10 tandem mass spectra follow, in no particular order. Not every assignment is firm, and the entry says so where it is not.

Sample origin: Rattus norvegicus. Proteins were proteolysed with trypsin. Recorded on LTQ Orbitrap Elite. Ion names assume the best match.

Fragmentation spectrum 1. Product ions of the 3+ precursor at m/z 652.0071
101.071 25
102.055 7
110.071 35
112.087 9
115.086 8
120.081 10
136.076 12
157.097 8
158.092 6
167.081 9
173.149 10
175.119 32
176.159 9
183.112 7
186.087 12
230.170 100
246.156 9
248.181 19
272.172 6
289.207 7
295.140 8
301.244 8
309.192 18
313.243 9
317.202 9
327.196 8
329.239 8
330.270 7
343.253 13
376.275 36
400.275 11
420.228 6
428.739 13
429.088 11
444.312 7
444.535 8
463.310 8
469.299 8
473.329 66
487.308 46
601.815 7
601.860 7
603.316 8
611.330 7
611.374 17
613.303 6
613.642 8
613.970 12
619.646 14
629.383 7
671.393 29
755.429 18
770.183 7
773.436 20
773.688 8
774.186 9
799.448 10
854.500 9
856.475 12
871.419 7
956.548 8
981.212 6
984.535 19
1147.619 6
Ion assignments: {"101.071": "immonium Q", "230.170": "cleaved tag", "301.244": "a1", "329.239": "b1", "376.275": "y1", "400.275": "b2", "469.299": "b3-18", "473.329": "y2", "487.308": "b3", "629.383": "y4-98", "671.393": "b5", "773.436": "y6-98", "799.448": "b6", "856.475": "b7", "871.419": "y6", "984.535": "b8"}
Peptide matches:
* (tmt)-VASPSQGQVGSSS(ph)PK(tmt) (likely, 80%)
* (tmt)-VASPSQGQVGSS(ph)SPK(tmt) (unlikely, 15%)
From protein: Plakophilin 4 (Pkp4, F1M2K6)

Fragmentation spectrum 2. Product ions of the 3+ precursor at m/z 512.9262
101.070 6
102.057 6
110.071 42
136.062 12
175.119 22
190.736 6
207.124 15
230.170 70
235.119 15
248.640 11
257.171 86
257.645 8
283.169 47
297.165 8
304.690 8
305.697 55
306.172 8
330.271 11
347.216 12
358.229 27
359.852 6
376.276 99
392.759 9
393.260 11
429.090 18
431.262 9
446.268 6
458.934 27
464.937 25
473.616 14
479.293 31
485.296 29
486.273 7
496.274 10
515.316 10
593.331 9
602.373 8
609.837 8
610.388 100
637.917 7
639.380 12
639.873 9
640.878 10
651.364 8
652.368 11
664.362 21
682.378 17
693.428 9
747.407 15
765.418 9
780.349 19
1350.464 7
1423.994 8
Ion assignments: {"101.070": "immonium Q", "110.071": "immonium H", "207.124": "int. PH-28", "230.170": "cleaved tag", "235.119": "int. PH", "257.171": "y2^2+", "305.697": "y3^2+", "358.229": "b1", "376.276": "y1", "610.388": "y3", "682.378": "b5-98", "693.428": "y4-64", "780.349": "b5"}
Peptide matches:
* (tmt)-QSS(ph)PAM(ox)PHK(tmt) (possible, 50%)
* (tmt)-QS(ph)SPAM(ox)PHK(tmt) (possible, 45%)
From protein: non-specific serine/threonine protein kinase (Tnik, A0A0G2K490)

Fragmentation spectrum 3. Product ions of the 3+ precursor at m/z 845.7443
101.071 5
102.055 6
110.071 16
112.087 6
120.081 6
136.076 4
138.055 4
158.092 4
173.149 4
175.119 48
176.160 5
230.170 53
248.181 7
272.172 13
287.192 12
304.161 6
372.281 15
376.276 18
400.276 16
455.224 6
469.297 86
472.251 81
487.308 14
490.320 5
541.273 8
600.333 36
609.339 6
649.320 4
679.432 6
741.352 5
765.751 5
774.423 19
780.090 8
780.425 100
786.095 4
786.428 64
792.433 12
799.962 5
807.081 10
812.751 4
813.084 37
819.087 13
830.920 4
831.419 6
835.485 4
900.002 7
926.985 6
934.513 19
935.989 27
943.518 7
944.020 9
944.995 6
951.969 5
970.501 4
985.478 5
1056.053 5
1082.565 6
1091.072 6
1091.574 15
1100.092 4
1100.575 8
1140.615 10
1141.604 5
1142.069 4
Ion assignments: {"102.055": "immonium E", "112.087": "immonium R-17", "158.092": "y1-17", "175.119": "y1", "230.170": "cleaved tag", "287.192": "b1", "304.161": "y2", "372.281": "a2", "400.276": "b2", "455.224": "y4-17", "469.297": "b3-98", "472.251": "y4", "541.273": "y5-98", "600.333": "y9-98^2+", "649.320": "y9^2+", "679.432": "b5-98", "741.352": "y7-98", "799.962": "b12-98^2+", "813.084": "prec-98^3+", "830.920": "y14-98^2+", "831.419": "y14-98^2+ isotope", "835.485": "b13-98^2+", "900.002": "b14-98^2+", "935.989": "y16-98^2+", "1140.615": "b10-98"}
Peptide matches:
* (tmt)-GLS(ph)PLSSTADTK(tmt)AES(ph)PAER (probable, 95%)
Modifications: a TMT 6/10/11-plex tag on the N-terminus, phosphorylation on S3, a TMT 6/10/11-plex tag on K12 and phosphorylation on S15 | Chemical formula: C95[13C]8H175N25[15N]2O42P2 | Error: +1.5 ppm | Explained intensity: 52% | From protein: Apoptotic chromatin condensation inducer in the nucleus (Acin1, E9PST5)

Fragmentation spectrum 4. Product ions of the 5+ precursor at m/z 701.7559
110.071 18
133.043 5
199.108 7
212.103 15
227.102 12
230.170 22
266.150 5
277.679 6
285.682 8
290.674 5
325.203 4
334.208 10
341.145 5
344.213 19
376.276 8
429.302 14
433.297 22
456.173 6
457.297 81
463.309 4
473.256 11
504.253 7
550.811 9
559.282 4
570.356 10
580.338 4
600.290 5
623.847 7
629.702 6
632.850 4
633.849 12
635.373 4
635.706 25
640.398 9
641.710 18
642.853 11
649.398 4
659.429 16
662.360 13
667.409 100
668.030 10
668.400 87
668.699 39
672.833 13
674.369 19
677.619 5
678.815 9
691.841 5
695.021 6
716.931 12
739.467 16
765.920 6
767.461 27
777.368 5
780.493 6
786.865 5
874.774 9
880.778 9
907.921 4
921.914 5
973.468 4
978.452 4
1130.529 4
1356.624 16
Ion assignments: {"110.071": "immonium H", "199.108": "int. PE-28", "212.103": "int. PN", "227.102": "int. PE", "230.170": "cleaved tag", "285.682": "y3^2+", "334.208": "y4^2+", "341.145": "int. PEN", "344.213": "b1", "376.276": "y1", "429.302": "a2", "433.297": "y2", "456.173": "int. PEND", "457.297": "b2", "550.811": "y8-98^2+", "570.356": "y3", "640.398": "a4", "642.853": "y10-98^2+", "649.398": "y4-18", "667.409": "y4", "668.400": "b4", "691.841": "y10^2+", "739.467": "a5", "767.461": "b5", "780.493": "y5"}
Peptide matches:
* (tmt)-NIPNVPENDANK(tmt)NEDPSS(ph)NHLPHGK(tmt) (likely, 80%)
* (tmt)-NIPNVPENDANK(tmt)NEDPS(ph)SNHLPHGK(tmt) (unlikely, 10%)

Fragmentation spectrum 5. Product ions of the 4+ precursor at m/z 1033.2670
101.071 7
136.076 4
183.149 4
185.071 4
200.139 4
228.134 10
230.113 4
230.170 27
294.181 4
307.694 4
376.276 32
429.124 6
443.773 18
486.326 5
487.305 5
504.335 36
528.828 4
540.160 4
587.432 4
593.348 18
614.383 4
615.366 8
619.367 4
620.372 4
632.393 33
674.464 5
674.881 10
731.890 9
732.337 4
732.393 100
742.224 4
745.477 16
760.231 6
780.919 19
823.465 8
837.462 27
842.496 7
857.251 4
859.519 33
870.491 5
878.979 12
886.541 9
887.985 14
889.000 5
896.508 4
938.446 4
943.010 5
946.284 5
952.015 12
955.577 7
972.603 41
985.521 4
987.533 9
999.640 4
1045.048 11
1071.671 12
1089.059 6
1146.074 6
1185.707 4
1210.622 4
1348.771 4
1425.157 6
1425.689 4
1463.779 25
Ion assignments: {"101.071": "immonium Q", "136.076": "immonium Y", "200.139": "int. LN-28", "228.134": "int. LN", "230.113": "int. TQ", "230.170": "cleaved tag", "376.276": "y1", "443.773": "b4^2+", "486.326": "y2-18", "487.305": "y2-17", "504.335": "y2", "528.828": "b6^2+", "587.432": "b1", "593.348": "b7^2+", "614.383": "y3-18", "615.366": "y3-17", "632.393": "y3", "674.464": "b2", "674.881": "b8^2+", "732.393": "b9^2+", "745.477": "y4", "780.919": "b10^2+", "837.462": "b11^2+", "842.496": "y5-17", "859.519": "y5", "878.979": "b12-18^2+", "886.541": "b4", "887.985": "b12^2+", "943.010": "b13-18^2+", "952.015": "b13^2+", "955.577": "y6-17", "972.603": "y6", "987.533": "b14^2+", "1045.048": "b15^2+", "1071.671": "y7", "1146.074": "b17^2+", "1463.779": "b9"}
Peptide matches:
* (tmt)-K(tmt)SPDLGEYDPLTQADSDES(ph)EDDLVLNLQQK(tmt) (probable, 90%)
* (tmt)-K(tmt)SPDLGEYDPLTQADS(ph)DESEDDLVLNLQQK(tmt) (unlikely, 10%)
Modifications: a TMT 6/10/11-plex tag on the N-terminus, a TMT 6/10/11-plex tag on K1, phosphorylation on S19 and a TMT 6/10/11-plex tag on K30 | Chemical formula: C166[13C]12H285N39[15N]3O67P | Error: +3.7 ppm | Explained intensity: 83% | From protein: Protein FAM234B (Fam234b, D3ZWJ9)

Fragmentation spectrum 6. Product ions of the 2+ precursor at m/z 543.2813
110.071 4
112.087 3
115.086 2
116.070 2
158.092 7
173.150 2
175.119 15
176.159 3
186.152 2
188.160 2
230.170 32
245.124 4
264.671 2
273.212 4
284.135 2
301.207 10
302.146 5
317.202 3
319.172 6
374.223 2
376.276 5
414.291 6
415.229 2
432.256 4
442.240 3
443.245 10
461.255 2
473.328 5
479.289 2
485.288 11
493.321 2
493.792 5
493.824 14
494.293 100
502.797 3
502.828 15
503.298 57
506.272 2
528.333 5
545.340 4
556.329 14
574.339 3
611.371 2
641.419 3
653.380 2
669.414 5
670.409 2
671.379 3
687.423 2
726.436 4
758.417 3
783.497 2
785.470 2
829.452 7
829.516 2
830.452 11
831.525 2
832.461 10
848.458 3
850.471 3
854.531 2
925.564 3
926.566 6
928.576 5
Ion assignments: {"112.087": "immonium R-17", "158.092": "y1-17", "175.119": "y1", "230.170": "cleaved tag", "245.124": "y2-17", "302.146": "y3-17", "317.202": "b1", "319.172": "y3", "374.223": "b2", "415.229": "y4-17", "432.256": "y4", "443.245": "b3-98", "494.293": "prec-98^2+", "545.340": "y5", "556.329": "b4-98", "669.414": "b5-98", "671.379": "y7-98", "726.436": "b6-98"}
Peptide matches:
* (tmt)-SGS(ph)IIGSR (confident, 99%)
Modifications: a TMT 6/10/11-plex tag on the N-terminus and phosphorylation on S3 | Chemical formula: C39[13C]4H78N12[15N]O17P | Error: -0.0 ppm | Explained intensity: 47%

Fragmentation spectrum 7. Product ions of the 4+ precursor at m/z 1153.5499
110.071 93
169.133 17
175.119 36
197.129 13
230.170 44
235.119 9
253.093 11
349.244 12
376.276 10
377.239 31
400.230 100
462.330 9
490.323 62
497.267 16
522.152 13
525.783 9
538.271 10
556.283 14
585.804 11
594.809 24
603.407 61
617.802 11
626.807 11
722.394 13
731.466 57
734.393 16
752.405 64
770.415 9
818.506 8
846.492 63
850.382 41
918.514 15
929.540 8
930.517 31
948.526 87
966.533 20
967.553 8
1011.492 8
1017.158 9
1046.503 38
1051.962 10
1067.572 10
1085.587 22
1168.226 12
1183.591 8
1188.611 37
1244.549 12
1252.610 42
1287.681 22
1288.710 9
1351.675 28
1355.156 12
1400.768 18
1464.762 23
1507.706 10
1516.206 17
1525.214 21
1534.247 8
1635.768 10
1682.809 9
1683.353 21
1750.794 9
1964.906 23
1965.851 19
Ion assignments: {"110.071": "immonium H", "169.133": "int. PV-28", "175.119": "y1", "197.129": "int. PV", "230.170": "cleaved tag", "235.119": "int. HP", "253.093": "int. DH", "349.244": "a1", "377.239": "b1", "400.230": "y3", "462.330": "a2", "490.323": "b2", "556.283": "y5-98", "603.407": "b3", "731.466": "b4", "752.405": "y7-98", "846.492": "b5", "850.382": "y7", "948.526": "y9-98", "1046.503": "y9", "1085.587": "y10-98", "1188.611": "b9-64", "1252.610": "b9", "1287.681": "b10-64", "1351.675": "b10", "1400.768": "b11-64", "1464.762": "b11", "1525.214": "y25-98^2+"}
Peptide matches:
* (tmt)-FILQDM(ox)GSDVIPEDEDEK(tmt)GDLYDDVDHPVPVSS(ph)PQR (likely, 75%)
* (tmt)-FILQDM(ox)GSDVIPEDEDEK(tmt)GDLYDDVDHPVPVS(ph)SPQR (unlikely, 15%)
From protein: Src kinase-associated phosphoprotein 2 (Skap2, Q920G0)

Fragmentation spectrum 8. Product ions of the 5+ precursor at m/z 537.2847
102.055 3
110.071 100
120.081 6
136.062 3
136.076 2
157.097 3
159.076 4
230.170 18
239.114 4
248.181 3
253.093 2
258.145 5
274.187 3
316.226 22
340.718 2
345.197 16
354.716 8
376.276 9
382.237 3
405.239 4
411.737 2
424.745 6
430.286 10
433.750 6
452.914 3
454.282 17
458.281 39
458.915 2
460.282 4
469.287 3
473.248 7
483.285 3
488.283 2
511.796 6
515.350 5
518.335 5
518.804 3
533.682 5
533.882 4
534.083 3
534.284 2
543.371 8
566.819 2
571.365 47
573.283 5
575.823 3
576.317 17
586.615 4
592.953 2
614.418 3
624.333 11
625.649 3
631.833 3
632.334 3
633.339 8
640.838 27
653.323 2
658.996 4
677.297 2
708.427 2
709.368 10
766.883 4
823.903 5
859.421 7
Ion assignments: {"102.055": "immonium E", "110.071": "immonium H", "120.081": "immonium F", "157.097": "int. GV", "159.076": "int. TG", "230.170": "cleaved tag", "239.114": "int. HT", "253.093": "int. DH", "258.145": "int. TGV", "316.226": "y3^2+", "345.197": "b1", "354.716": "b4^2+", "376.276": "y1", "405.239": "b5^2+", "424.745": "b6-18^2+", "430.286": "a2", "433.750": "b6^2+", "454.282": "y5^2+", "458.281": "b2", "473.248": "y9^3+", "483.285": "b7^2+", "511.796": "y6^2+", "515.350": "y2-17", "518.804": "b8^2+", "533.682": "prec-18^5+", "533.882": "prec-17^5+", "534.083": "prec-17^5+ isotope", "534.284": "prec-17^5+ 2nd isotope", "543.371": "a3", "566.819": "b9-18^2+", "571.365": "b3", "573.283": "y12^3+", "575.823": "b9^2+", "576.317": "y7^2+", "614.418": "y3-17", "624.333": "b10-18^2+", "631.833": "y8-18^2+", "632.334": "y8-18^2+ isotope", "633.339": "b10^2+", "640.838": "y8^2+", "658.996": "y15^3+", "708.427": "b4", "709.368": "y9^2+", "766.883": "y10^2+", "823.903": "y11^2+", "859.421": "y12^2+"}
Peptide matches:
* (tmt)-DLIHTGVANDHEEDFEVRK(tmt) (confident, 99%)
Modifications: a TMT 6/10/11-plex tag on the N-terminus and a TMT 6/10/11-plex tag on K19 | Chemical formula: C111[13C]8H186N30[15N]2O38 | Error: +2.1 ppm | Explained intensity: 90% | From protein: Transportin 3 (Tnpo3, D4AAM0)

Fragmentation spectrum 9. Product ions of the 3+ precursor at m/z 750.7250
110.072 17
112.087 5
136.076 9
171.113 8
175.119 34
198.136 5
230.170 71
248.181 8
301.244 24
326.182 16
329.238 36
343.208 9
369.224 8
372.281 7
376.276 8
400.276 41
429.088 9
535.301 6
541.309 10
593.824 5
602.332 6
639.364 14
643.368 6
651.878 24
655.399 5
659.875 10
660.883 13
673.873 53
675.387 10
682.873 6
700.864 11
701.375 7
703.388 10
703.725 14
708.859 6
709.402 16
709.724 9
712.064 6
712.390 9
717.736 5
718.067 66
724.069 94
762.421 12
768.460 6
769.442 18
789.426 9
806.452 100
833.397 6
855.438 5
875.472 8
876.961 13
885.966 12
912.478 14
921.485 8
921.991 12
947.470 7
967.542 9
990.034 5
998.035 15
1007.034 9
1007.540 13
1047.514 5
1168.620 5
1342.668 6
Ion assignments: {"112.087": "immonium R-17", "175.119": "y1", "230.170": "cleaved tag", "301.244": "a1", "326.182": "y3-17", "329.238": "b1", "343.208": "y3", "372.281": "a2", "400.276": "b2", "541.309": "y5", "639.364": "b12^2+", "655.399": "b5", "673.873": "b13-98^2+", "709.402": "y7", "718.067": "prec-98^3+", "769.442": "b7", "789.426": "y8-17", "806.452": "y8", "855.438": "b16^2+", "875.472": "y9-98", "876.961": "y19-98^2+", "912.478": "y20-98^2+", "967.542": "b9"}
Peptide matches:
* (tmt)-VAPGTGGPTPGRS(ph)PPAPTPAR (confident, 99%)
Modifications: a TMT 6/10/11-plex tag on the N-terminus and phosphorylation on S13 | Chemical formula: C92[13C]4H158N28[15N]O31P | Error: +0.5 ppm | Explained intensity: 56% | From protein: ubiquitinyl hydrolase 1 (Otud7a, A0ABK0LYK0)

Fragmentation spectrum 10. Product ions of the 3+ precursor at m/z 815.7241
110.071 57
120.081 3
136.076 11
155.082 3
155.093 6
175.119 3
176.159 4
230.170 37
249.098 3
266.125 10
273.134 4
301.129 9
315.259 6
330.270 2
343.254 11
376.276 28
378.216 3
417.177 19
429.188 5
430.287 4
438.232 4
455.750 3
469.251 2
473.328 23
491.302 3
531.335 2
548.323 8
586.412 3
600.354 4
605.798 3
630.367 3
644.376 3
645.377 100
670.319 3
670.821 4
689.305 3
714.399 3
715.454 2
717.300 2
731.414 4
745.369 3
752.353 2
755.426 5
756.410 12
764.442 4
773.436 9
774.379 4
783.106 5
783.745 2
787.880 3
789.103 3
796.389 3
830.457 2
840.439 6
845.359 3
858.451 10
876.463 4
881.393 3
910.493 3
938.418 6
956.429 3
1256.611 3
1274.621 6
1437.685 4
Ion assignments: {"110.071": "immonium H", "120.081": "immonium F", "136.076": "immonium Y", "155.082": "int. PG", "230.170": "cleaved tag", "266.125": "int. HQ", "273.134": "int. YH-28", "301.129": "int. YH", "315.259": "a1", "343.254": "b1", "376.276": "y1", "378.216": "y5-18^2+", "417.177": "int. PGFD", "429.188": "int. YHQ", "430.287": "b2", "455.750": "y6^2+", "491.302": "y2", "531.335": "b3", "548.323": "y3", "600.354": "b4-98", "645.377": "y4", "714.399": "b5-98", "717.300": "int. PGFDYH", "745.369": "y11^2+", "755.426": "y5-18", "756.410": "y5-17", "773.436": "y5", "787.880": "b13-98^2+", "858.451": "b7-98", "910.493": "y6", "938.418": "b7-18", "956.429": "b7", "1274.621": "b11-98", "1437.685": "b12-98"}
Peptide matches:
* (tmt)-ISTS(ph)NGSPGFDYHQPGDK(tmt) (likely, 80%)
* (tmt)-ISTSNGS(ph)PGFDYHQPGDK(tmt) (unlikely, 15%)
From protein: Kalirin (Kalrn, P97924)